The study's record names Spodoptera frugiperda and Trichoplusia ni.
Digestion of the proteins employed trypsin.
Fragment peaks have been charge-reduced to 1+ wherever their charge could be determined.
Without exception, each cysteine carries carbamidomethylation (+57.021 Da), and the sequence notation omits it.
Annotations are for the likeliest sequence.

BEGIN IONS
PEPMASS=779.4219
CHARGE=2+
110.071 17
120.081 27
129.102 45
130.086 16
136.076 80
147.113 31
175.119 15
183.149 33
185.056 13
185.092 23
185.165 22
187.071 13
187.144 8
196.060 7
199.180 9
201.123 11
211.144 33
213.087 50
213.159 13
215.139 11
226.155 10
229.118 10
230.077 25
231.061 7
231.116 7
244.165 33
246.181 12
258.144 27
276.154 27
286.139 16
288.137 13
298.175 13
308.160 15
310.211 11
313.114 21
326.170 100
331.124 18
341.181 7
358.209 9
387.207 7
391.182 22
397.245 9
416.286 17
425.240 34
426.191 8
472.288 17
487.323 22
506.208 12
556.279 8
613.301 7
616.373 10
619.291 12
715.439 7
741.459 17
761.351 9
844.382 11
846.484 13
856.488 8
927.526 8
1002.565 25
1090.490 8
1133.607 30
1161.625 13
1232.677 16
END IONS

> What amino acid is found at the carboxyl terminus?
Lysine (K).

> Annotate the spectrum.
147.11 [y1] | 246.18 [y2] | 416.29 [y4] | 487.32 [y5] | 715.44 [y7] | 1002.57 [y10] | 1133.61 [y11] | 1232.68 [y12] | 213.09 [b2] | 326.17 [b3] | 425.24 [b4] | 556.28 [b5] | 613.30 [b6] | 129.10 [y1-H2O] | 130.09 [y1-NH3] | 927.53 [y9-H2O] | 308.16 [b3-H2O] | 185.09 [a2] | 298.18 [a3] | 397.25 [a4] | 288.14 [VMG internal] | 310.21 [PIV internal] | 387.21 [VMGV internal]

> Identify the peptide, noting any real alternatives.
DPIVMGVMVEAGIVK (confident, 99%)

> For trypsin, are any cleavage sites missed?
Missed cleavages: none.

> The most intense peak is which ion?
m/z: 326.170 | Ion: b3 | Description: the first 3 residues (DPI), charge 1+